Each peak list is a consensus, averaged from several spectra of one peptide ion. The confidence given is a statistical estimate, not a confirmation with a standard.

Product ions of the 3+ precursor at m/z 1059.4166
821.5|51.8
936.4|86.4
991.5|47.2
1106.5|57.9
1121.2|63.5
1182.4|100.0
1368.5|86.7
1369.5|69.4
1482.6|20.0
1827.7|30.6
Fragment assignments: y9 (991.5), y10 (1106.5), y20++ (1121.2), b7 (821.5), b8 (936.4), b10 (1182.4), b12 (1368.5), b13 (1482.6), b16 (1827.7), b12 isotope (1369.5)
Suggested sequence: SRAFEDDDMDADNTEDDKDEADDASQQK
Match confidence: 0.90
Other contenders: none
Mods: none
Molecular formula: C123H186N36O61S
Calculated mass: 3175.2280 Da
Bond coverage: 8 of 27
Organism: Plasmodium falciparum
Order taken from the database: S1-D7, M9-D10, A11-D12, T14-D16, D17-K18, E20-K28

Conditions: The sample derives from Plasmodium falciparum. For these spectra the fragmentation method was CID. MS2 resolution: low (0.5 m/z tolerance).